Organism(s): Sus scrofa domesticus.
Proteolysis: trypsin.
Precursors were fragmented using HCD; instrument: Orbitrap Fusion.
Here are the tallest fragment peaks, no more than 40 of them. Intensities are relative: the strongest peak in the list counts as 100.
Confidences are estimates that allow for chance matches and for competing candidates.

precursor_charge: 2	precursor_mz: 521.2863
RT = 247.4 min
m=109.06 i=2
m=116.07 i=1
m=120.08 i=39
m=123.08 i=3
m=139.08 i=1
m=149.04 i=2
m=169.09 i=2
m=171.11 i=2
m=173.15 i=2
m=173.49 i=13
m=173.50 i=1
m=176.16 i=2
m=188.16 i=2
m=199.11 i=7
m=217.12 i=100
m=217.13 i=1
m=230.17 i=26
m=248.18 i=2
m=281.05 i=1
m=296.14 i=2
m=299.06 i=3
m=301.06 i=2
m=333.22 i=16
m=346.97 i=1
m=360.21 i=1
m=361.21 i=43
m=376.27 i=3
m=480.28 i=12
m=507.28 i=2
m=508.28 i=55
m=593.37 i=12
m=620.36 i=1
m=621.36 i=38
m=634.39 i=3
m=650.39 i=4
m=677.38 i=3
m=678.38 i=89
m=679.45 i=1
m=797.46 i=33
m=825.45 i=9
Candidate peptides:
1. (+229.16)-MFLGFPT (confidence 0.95)
Chemical formula: C48[13C]4H77N8[15N]O11S; Monoisotopic mass: 1040.5568 Da; Mass error: +1.2 ppm; Intensity explained: 89%; Backbone bonds with an ion: 5 of 6; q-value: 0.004
Peak labels: 217.12 -> y2 | 361.21 -> b1 | 508.28 -> b2 | 621.36 -> b3 | 678.38 -> b4 | 825.45 -> b5 | 199.11 -> y2-H2O | 333.22 -> a1 | 480.28 -> a2 | 593.37 -> a3 | 650.39 -> a4 | 797.46 -> a5 | 171.11 -> internal-LG | 120.08 -> immonium F | 230.17 -> intact tag